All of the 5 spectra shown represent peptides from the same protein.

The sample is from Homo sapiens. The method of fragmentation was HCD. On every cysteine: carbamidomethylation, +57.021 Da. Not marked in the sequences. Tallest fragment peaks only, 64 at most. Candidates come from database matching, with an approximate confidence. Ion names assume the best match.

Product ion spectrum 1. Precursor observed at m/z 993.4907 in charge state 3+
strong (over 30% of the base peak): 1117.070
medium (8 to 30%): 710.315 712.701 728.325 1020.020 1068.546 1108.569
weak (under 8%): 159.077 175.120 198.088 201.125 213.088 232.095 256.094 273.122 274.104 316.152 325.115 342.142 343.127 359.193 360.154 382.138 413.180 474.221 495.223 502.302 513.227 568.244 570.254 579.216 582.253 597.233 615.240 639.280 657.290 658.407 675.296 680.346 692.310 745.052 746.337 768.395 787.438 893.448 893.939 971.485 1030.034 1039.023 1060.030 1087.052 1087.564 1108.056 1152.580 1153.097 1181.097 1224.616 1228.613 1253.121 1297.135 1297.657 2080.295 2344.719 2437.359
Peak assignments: 1117.070 (y22 2+) | 1020.020 (y20 2+) | 1068.546 (y21 2+) | 728.325 (b9-H2O) | 1108.569 (y22-NH3 2+) | 1181.097 (y24 2+) | 1152.580 (y23 2+) | 274.104 (b3) | 1253.121 (y26 2+) | 256.094 (b3-H2O) | 971.485 (y19 2+) | 746.337 (b9) | 1060.030 (y21-NH3 2+) | 1224.616 (y25 2+) | 201.125 (LS internal) | 893.448 (y17 2+) | 787.438 (y6) | 657.290 (b8-H2O) | 658.407 (y5) | 502.302 (y4) | 175.120 (y1) | 1108.056 (y22-H2O 2+) | 675.296 (b8) | 513.227 (b6-H2O) | 159.077 (b2) | 232.095 (SGS internal) | 474.221 (b5) | 273.122 (GSGA internal) | 316.152 (SDL internal)
ID: ASDLSGSGAPPPGVGAQAAAAAEEEEREVVR [99%]

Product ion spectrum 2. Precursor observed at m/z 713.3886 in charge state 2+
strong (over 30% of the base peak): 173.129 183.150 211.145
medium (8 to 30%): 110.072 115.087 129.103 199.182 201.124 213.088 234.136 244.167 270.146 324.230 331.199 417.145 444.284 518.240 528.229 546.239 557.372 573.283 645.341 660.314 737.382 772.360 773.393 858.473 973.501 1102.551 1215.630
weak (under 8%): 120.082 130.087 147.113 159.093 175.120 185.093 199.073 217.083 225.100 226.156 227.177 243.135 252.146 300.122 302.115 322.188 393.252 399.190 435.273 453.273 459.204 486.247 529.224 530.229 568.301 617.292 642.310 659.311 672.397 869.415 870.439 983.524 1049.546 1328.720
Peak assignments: 183.150 (a2) | 211.145 (b2) | 173.129 (IS-CO internal) | 331.199 (y3) | 1215.630 (y10) | 244.167 (y2) | 201.124 (IS internal) | 1102.551 (y9) | 324.230 (b3) | 557.372 (y5) | 973.501 (y8) | 417.145 (DWD internal) | 858.473 (y7) | 444.284 (y4) | 199.182 (LL-CO internal) | 129.103 (y1-H2O) | 147.113 (y1) | 869.415 (b7) | 302.115 (DW internal) | 568.301 (b5) | 185.093 (SP internal) | 672.397 (y6) | 226.156 (y2-H2O) | 159.093 (imm W) | 530.229 (DWDI internal) | 227.177 (LL internal) | 243.135 (LE internal) | 453.273 (b4) | 1328.720 (y11) | 130.087 (y1-NH3)
ID: PLLEDWDIISPK [99%]

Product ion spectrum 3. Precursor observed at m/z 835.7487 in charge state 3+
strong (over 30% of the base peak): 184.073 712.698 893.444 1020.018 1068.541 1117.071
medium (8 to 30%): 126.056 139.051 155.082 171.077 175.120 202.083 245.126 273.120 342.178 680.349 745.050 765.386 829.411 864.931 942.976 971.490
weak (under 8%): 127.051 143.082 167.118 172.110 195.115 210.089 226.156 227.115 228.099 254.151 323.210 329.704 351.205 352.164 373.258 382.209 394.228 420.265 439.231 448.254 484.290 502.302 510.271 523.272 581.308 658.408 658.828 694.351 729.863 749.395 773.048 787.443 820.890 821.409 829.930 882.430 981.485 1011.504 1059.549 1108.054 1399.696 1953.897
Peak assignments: 1020.018 (y20 2+) | 1068.541 (y21 2+) | 1117.071 (y22 2+) | 893.444 (y17 2+) | 184.073 (b3-H2O) | 971.490 (y19 2+) | 245.126 (a4) | 765.386 (y14 2+) | 175.120 (y1) | 155.082 (PG internal) | 273.120 (b4) | 864.931 (y16 2+) | 202.083 (b3) | 829.411 (y15 2+) | 342.178 (AQAA internal) | 942.976 (y18 2+) | 373.258 (y3) | 127.051 (b2-H2O) | 448.254 (PPPGV internal) | 729.863 (y13 2+) | 394.228 (y6 2+) | 1059.549 (y21-H2O 2+) | 195.115 (PP internal) | 254.151 (PGV internal) | 167.118 (PP-CO internal) | 351.205 (PPGV internal) | 329.704 (y5 2+) | 523.272 (y8 2+) | 658.408 (y5) | 694.351 (y12 2+) | 510.271 (PGVGAQ internal) | 820.890 (y15-NH3 2+) | 1011.504 (y20-NH3 2+) | 382.209 (PGVGA internal) | 352.164 (b5-H2O) | 502.302 (y4) | 787.443 (y6) | 658.828 (y11 2+) | 143.082 (AA internal) | 1108.054 (y22-H2O 2+) | 484.290 (y4-H2O)
ID: GSGAPPPGVGAQAAAAAEEEEREVVR [90%]

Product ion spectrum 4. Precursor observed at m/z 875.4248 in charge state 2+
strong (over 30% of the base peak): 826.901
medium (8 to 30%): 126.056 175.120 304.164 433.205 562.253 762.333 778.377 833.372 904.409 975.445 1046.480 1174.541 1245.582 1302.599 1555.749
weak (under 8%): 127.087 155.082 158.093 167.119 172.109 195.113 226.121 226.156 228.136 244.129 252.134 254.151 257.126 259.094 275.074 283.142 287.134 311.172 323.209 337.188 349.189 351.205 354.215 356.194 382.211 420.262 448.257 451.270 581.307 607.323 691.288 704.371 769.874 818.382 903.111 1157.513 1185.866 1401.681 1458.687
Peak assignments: 826.901 (y17 2+) | 1555.749 (y16) | 778.377 (y16 2+) | 1302.599 (y13) | 975.445 (y9) | 1046.480 (y10) | 304.164 (y2) | 904.409 (y8) | 833.372 (y7) | 1174.541 (y11) | 175.120 (y1) | 762.333 (y6) | 562.253 (y4) | 1245.582 (y12) | 433.205 (y3) | 155.082 (PG internal) | 448.257 (b5) | 351.205 (PPGV internal) | 420.262 (a5) | 1458.687 (y15) | 311.172 (PGVG internal) | 195.113 (b2) | 818.382 (y17-NH3 2+) | 1157.513 (y11-NH3) | 254.151 (PGV internal) | 1401.681 (y14) | 382.211 (PGVGA internal) | 691.288 (y5) | 167.119 (a2) | 349.189 (b4) | 228.136 (VGA internal) | 769.874 (y16-NH3 2+) | 252.134 (PPG internal) | 257.126 (GAQ internal) | 704.371 (b8) | 356.194 (VGAQ internal) | 287.134 (y2-NH3) | 259.094 (EE internal) | 158.093 (y1-NH3) | 127.087 (PG-CO internal)
ID: PPPGVGAQAAAAAEEEER [99%]

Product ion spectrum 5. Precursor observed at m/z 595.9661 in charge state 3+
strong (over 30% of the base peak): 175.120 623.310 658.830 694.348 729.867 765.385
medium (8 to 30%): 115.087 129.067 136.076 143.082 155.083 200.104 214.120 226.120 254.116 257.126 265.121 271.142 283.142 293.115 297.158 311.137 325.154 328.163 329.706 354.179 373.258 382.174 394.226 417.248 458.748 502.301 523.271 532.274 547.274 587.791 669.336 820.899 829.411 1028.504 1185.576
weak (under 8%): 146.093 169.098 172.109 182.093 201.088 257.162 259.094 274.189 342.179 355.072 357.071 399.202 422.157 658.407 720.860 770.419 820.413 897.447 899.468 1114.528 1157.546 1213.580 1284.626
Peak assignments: 729.867 (y13 2+) | 765.385 (y14 2+) | 694.348 (y12 2+) | 658.830 (y11 2+) | 175.120 (y1) | 623.310 (y10 2+) | 257.126 (b3) | 129.067 (b2) | 523.271 (y8 2+) | 200.104 (AQ internal) | 328.163 (b4) | 820.899 (y15-NH3 2+) | 394.226 (y6 2+) | 311.137 (b4-NH3) | 143.082 (AA internal) | 829.411 (y15 2+) | 214.120 (AAA internal) | 1028.504 (y8-NH3) | 271.142 (AQA internal) | 382.174 (b5-NH3) | 373.258 (y3) | 502.301 (y4) | 329.706 (y5 2+) | 587.791 (y9 2+) | 115.087 (AA-CO internal) | 458.748 (y7 2+) | 274.189 (y2) | 1157.546 (y9-NH3) | 399.202 (b5) | 257.162 (y2-NH3) | 770.419 (y6-NH3) | 172.109 (AQ-CO internal) | 899.468 (y7-NH3) | 342.179 (AQAA internal) | 658.407 (y5) | 720.860 (y13-H2O 2+) | 201.088 (AE internal) | 259.094 (EE internal) | 820.413 (y15-H2O 2+)
ID: GAQAAAAAEEEEREVVR [99%]

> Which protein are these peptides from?
TBC1 domain family member 25 (TBC1D25, Q3MII6).

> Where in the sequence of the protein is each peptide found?
ASDLSGSGAPPPGVGAQAAAAAEEEEREVVR (7-37), GSGAPPPGVGAQAAAAAEEEEREVVR (12-37), PPPGVGAQAAAAAEEEER (16-33), GAQAAAAAEEEEREVVR (21-37), PLLEDWDIISPK (131-142).

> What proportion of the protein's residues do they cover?
They cover 43 of 688 residues (6%).